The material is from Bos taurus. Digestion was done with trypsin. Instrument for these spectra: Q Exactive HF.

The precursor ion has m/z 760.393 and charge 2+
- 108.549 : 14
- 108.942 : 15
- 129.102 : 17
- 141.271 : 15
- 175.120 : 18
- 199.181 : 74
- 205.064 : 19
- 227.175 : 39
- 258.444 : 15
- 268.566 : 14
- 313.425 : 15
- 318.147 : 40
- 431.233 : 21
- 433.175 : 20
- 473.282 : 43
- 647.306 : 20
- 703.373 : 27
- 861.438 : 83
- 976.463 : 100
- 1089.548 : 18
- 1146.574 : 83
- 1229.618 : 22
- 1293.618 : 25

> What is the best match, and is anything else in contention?
1. LIM[Oxidation]GLDGTTEGLQR, 99%

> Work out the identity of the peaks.
976.46 y9
1146.57 y11
861.44 y8
199.18 a2
473.28 y4
318.15 internal IM[Oxidation]G
227.18 b2
703.37 y6
1293.62 y12
1229.62 y12-CH4SO
431.23 b4
433.18 internal M[Oxidation]GLD
647.31 y12²⁺
205.06 internal M[Oxidation]G
175.12 y1
1089.55 y10

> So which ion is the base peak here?
Identity of m/z 976.463: y9 - the last 9 residues (DGTTEGLQR), charge 1+.